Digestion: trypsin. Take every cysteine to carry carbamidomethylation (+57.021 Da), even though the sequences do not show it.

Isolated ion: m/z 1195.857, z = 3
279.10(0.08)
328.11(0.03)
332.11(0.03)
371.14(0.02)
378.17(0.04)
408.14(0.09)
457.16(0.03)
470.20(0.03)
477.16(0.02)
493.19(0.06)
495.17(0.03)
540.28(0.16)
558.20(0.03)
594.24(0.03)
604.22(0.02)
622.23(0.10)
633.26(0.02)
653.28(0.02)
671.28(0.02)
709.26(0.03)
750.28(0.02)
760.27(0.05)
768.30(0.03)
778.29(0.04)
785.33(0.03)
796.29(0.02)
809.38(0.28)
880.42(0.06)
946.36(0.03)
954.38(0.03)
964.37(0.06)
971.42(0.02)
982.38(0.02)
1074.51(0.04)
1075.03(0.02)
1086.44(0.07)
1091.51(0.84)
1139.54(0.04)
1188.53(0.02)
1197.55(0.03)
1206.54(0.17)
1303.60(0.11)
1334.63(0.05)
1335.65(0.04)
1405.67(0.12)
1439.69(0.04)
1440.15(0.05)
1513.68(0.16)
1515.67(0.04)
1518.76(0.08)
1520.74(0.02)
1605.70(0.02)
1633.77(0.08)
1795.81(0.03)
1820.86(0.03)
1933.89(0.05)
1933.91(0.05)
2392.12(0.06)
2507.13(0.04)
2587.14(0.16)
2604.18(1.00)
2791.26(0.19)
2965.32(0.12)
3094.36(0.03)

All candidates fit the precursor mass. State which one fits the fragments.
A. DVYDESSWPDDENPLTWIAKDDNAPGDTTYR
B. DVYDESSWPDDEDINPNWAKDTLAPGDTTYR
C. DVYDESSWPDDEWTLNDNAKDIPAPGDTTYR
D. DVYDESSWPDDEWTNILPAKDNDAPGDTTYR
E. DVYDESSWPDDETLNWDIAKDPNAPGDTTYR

E, sequence DVYDESSWPDDETLNWDIAKDPNAPGDTTYR. The matched b and y ions number 13 for A, 13 for B, 15 for C, 14 for D and 20 for E.

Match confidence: 0.98
Annotated peaks: 279.10 internal YD | 328.11 internal PDD | 332.11 internal DES | 378.17 b3 | 408.14 internal YDE | 457.16 internal PDDE | 493.19 b4 | 495.17 internal YDES | 540.28 y4 | 558.20 internal PDDET | 594.24 a5 | 604.22 b5-H2O | 622.23 b5 | 671.28 internal PDDETL | 709.26 b6 | 768.30 a7 | 778.29 b7-H2O | 796.29 b7 | 809.38 y7 | 880.42 y8 | 954.38 a8 | 964.37 b8-H2O | 982.38 b8 | 1074.51 y19^2 | 1091.51 y10 | 1188.53 y11-H2O | 1206.54 y11 | 1334.63 y12 | 1405.67 y13 | 1518.76 y14 | 1633.77 y15 | 1933.91 y17 | 2392.12 y21 | 2507.13 y22 | 2587.14 y23-NH3 | 2604.18 y23